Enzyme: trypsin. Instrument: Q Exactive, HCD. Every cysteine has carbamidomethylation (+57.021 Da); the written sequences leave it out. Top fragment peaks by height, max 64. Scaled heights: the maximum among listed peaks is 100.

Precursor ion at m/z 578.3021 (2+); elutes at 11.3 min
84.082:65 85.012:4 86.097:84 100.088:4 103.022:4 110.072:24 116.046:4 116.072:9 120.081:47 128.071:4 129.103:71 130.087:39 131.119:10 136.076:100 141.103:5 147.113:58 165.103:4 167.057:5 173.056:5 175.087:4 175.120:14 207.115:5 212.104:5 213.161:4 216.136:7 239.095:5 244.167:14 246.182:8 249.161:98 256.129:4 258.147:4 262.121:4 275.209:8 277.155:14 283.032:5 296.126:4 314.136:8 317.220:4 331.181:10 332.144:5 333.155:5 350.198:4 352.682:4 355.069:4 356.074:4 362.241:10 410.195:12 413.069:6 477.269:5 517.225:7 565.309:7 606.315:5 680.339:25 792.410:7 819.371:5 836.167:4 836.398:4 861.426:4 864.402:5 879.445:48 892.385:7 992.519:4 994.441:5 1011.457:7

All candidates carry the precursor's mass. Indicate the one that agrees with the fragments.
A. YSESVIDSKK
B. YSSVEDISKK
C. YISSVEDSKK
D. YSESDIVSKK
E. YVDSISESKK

C fits best.

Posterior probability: 0.99
Peak labels: y1+ 147.11; y2+ 275.21; y3+ 362.24; y4+ 477.27; y5+ 606.32; y7+ 792.41; y8+ 879.45; b2+ 277.16; y1-H2O+ 129.10; y1-NH3+ 130.09; a2+ 249.16; internal SK 216.14; Imm-K-NH3 84.08; Imm-L/I 86.10; Imm-Y 136.08